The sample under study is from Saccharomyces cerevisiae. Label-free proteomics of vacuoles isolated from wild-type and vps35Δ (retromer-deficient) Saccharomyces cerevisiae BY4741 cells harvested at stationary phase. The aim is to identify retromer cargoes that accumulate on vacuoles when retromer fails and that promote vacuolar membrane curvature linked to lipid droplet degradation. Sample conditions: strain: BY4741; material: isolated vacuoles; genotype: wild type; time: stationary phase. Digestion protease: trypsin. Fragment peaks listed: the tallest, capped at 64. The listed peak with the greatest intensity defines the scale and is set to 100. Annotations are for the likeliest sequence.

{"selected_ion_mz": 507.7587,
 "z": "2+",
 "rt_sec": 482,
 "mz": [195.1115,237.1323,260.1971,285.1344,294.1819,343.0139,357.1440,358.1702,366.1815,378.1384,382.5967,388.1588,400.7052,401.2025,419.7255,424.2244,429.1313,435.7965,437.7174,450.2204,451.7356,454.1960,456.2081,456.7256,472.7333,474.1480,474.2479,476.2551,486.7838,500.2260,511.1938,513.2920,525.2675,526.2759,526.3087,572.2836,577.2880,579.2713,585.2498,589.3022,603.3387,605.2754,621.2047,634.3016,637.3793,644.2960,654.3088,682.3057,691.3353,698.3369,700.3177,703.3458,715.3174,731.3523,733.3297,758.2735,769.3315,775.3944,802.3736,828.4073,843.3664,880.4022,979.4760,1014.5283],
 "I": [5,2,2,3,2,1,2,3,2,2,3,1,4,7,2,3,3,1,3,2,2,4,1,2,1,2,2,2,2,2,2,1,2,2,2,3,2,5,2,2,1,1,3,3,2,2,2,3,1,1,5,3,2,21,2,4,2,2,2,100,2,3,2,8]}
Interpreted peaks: 577.29 = y5+, 634.30 = y6+ +G, 731.35 = y7+ +P, 366.18 = y7++, 828.41 = y8+ +P, 525.27 = b6+, 195.11 = PP internal, 456.21 = PGSDV internal, 585.25 = PGSDVE internal
Assignment: VSPPGSDVEK
Posterior probability: 98%
Formula: C43H71N11O17 | Monoisotopic mass: 1013.5029 Da | Precursor mass error: -0.1 ppm | Explained intensity: 51% | Bond coverage: 5 of 9 | Protein match: Actin-binding protein (ABP1, P15891) | Neutral mass: 1013.503 Da | Stretches of unproven order: V1-S2, D7-K10